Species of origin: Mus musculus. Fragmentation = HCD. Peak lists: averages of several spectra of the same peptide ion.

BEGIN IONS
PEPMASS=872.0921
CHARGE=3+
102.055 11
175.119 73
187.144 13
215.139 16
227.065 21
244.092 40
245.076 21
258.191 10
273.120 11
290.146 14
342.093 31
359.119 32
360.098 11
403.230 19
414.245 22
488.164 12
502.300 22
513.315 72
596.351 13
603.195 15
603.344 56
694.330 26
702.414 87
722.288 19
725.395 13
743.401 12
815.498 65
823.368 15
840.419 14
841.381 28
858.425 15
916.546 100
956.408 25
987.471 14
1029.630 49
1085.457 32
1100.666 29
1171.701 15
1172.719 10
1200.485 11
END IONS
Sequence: (itraq4)-LSS(ph)VTEDEDQDAALTIVTVLDR - low; or (itraq4)-LS(ph)SVTEDEDQDAALTIVTVLDR - low
These differ only in where the modification sits.
Source protein: Caveolae-associated protein 4 (Cavin4, A2AMM0)
Protein positions: 18-39
Assigned peaks under the best match: 102.055 -> immonium E | 175.119 -> y1 | 187.144 -> internal LT-CO | 215.139 -> internal LT | 227.065 -> internal ED-H2O | 244.092 -> internal DQ | 245.076 -> internal ED | 258.191 -> b1 | 273.120 -> y2-NH3 | 290.146 -> y2 | 342.093 -> internal DED-H2O | 359.119 -> internal DQD | 360.098 -> internal DED | 403.230 -> y3 | 414.245 -> b3-H3PO4 | 488.164 -> internal DEDQ | 502.300 -> y4 | 513.315 -> b4-H3PO4 | 603.344 -> y5 | 694.330 -> b5-H2O | 702.414 -> y6 | 743.401 -> b6-H3PO4 | 815.498 -> y7 | 823.368 -> b6-H2O | 841.381 -> b6 | 858.425 -> b7-H3PO4 | 916.546 -> y8 | 956.408 -> b7 | 987.471 -> b8-H3PO4 | 1029.630 -> y9 | 1085.457 -> b8 | 1100.666 -> y10 | 1171.701 -> y11 | 1172.719 -> y11 iso1 | 1200.485 -> b9